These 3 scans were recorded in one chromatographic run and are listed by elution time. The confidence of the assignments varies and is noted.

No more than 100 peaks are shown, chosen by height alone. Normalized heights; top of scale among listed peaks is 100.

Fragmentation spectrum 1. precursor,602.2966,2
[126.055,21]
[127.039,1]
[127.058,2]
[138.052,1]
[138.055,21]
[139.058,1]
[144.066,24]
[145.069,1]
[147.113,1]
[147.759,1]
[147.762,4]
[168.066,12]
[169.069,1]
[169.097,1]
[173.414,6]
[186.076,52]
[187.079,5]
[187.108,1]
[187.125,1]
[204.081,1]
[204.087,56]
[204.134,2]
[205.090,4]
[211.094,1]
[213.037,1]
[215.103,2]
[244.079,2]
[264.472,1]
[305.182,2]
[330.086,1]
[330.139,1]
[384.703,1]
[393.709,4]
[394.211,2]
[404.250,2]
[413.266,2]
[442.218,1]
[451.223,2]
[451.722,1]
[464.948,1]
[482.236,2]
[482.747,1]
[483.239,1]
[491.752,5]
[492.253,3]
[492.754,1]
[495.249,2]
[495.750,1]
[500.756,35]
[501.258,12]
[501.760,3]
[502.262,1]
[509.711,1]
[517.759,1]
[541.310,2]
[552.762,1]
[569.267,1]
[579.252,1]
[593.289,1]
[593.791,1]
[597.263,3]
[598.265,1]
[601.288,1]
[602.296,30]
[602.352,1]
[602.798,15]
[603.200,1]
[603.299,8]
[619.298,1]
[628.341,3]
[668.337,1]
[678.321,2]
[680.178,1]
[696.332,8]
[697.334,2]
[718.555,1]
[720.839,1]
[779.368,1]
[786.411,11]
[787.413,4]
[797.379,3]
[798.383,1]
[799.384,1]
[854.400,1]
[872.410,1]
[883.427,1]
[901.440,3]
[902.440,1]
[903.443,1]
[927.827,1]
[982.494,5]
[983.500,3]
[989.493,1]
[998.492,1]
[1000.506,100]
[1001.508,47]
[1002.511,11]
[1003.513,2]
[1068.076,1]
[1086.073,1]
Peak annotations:
204.134	y2 +GK
305.182	y3 +T
404.250	y4 +V
541.310	y5 +H
628.341	y6 +S
786.411	y8 +GT
393.709	y8++
901.440	y9 +D
451.223	y9++
215.103	b2 +VD
597.263	b6
696.332	b7 +V
797.379	b8 +T
384.703	y8-H2O++
678.321	b7-H2O
187.108	a2
569.267	a6
668.337	a7
138.055	ox HexNAc fragment
144.066	ox HexNAc fragment
168.066	ox HexNAc-2H2O
186.076	ox HexNAc-H2O
204.087	ox HexNAc
500.756	Y0++
1000.506	Y0
602.296	prec++
139.058	ox HexNAc fragment isotope
145.069	ox HexNAc fragment isotope
169.069	ox HexNAc-2H2O isotope
187.079	ox HexNAc-H2O isotope
205.090	ox HexNAc isotope
394.211	y8++ isotope
451.722	y9++ isotope
501.258	Y0++ isotope
501.760	Y0++ 2nd isotope
502.262	Y0++ 3rd isotope
598.265	b6 isotope
602.798	prec++ isotope
603.299	prec++ 2nd isotope
697.334	b7 isotope
787.413	y8 isotope
798.383	b8 isotope
799.384	b8 2nd isotope
902.440	y9 isotope
903.443	y9 2nd isotope
1001.508	Y0 isotope
1002.511	Y0 2nd isotope
1003.513	Y0 3rd isotope
Peptide: VDGTSHVTGK plus O-linked sugar of composition HexNAc1 (+203.079 Da), site not determined - 90%
Precursor neutral mass: 1202.579 Da

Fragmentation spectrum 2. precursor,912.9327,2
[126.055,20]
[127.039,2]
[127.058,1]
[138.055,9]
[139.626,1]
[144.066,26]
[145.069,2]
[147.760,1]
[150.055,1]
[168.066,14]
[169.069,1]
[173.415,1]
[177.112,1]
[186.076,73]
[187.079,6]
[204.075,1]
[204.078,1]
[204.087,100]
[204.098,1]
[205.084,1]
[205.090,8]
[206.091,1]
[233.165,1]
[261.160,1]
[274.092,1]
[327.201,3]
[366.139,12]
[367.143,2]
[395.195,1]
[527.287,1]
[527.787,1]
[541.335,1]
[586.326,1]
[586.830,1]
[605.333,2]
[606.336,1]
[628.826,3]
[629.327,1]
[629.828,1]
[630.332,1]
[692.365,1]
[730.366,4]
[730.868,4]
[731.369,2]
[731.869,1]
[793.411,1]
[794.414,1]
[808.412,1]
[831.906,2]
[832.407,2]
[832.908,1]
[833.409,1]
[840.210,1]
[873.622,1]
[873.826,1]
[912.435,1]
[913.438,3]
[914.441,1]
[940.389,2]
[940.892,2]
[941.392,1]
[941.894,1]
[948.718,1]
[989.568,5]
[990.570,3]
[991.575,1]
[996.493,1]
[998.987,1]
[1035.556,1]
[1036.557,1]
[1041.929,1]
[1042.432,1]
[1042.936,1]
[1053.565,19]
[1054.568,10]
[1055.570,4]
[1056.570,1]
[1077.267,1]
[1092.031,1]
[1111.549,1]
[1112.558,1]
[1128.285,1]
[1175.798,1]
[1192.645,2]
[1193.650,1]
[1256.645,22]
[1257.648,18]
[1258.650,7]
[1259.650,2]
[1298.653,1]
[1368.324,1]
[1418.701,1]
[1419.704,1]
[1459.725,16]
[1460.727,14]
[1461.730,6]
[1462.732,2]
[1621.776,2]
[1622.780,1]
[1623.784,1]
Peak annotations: none made
Peptide: unidentified
Precursor neutral mass: 1823.851 Da

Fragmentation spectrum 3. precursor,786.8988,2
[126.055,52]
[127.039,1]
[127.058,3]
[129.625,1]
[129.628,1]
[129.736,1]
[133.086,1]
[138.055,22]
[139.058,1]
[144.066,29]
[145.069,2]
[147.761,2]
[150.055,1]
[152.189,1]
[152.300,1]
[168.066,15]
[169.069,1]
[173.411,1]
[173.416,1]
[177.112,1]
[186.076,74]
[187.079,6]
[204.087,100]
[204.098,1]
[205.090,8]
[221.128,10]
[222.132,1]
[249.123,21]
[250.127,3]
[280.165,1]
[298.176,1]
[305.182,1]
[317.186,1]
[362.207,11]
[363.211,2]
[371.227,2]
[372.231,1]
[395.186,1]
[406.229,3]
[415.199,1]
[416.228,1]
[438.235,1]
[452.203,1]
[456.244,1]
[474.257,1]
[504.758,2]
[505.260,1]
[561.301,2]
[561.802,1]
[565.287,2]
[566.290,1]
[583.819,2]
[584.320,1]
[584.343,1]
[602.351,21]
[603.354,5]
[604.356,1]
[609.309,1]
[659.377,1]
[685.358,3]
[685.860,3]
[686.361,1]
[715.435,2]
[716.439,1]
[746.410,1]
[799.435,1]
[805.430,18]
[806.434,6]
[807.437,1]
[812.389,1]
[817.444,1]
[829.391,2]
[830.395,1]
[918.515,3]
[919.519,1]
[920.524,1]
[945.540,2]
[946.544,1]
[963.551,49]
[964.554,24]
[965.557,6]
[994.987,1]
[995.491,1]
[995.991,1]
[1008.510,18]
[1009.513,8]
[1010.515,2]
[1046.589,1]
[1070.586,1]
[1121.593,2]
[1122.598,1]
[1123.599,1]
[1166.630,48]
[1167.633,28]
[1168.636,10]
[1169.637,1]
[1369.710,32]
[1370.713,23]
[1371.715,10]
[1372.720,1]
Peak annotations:
305.182	y3 +SAK
406.229	y4 +T
602.351	y6 +PV
715.435	y7 +I
249.123	b2 +TF
362.207	b3 +I
817.444	b8
221.128	a2
138.055	ox HexNAc fragment
144.066	ox HexNAc fragment
168.066	ox HexNAc-2H2O
186.076	ox HexNAc-H2O
204.087	ox HexNAc
583.819	Y1++
963.551	Y0
1166.630	Y1
280.165	PVT-H2O internal
298.176	PVT internal
456.244	PVTSA internal
139.058	ox HexNAc fragment isotope
145.069	ox HexNAc fragment isotope
169.069	ox HexNAc-2H2O isotope
187.079	ox HexNAc-H2O isotope
205.090	ox HexNAc isotope
222.132	a2 isotope
250.127	b2 isotope
363.211	b3 isotope
584.320	Y1++ isotope
603.354	y6 isotope
604.356	y6 2nd isotope
716.439	y7 isotope
964.554	Y0 isotope
965.557	Y0 2nd isotope
1167.633	Y1 isotope
1168.636	Y1 2nd isotope
1169.637	Y1 3rd isotope
Peptide: TFIPVTSAK with O-linked sugar of composition HexNAc3 (+609.238 Da); the site is not settled - 90%
Precursor neutral mass: 1571.783 Da

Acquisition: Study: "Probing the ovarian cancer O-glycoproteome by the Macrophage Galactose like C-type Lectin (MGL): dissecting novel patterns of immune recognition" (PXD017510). The sample was prepared from Homo sapiens. The study probes the ovarian cancer O-glycoproteome for Tn-carrying glycopeptides that bind the dendritic cell lectin MGL, using lectin weak affinity chromatography with MGL or VVA on glycoengineered ovarian cancer cells (COSMC knockout SimpleCells) and tumor tissues. These runs are VVA-enriched glycopeptides from total cell lysate or secretome of two ovarian cancer cell lines. Recorded for this sample: strain: OVCAR-3; material: total cell lysate; genotype: COSMC knockout (SimpleCell); medium: RPMI 1640 with 10% fetal calf serum; health: ovarian cancer; extract: VVA lectin weak affinity chromatography Tn-glycopeptide enrichment. Digestion of the proteins employed trypsin. For these measurements the instrument was Orbitrap Fusion and fragmentation was done by HCD.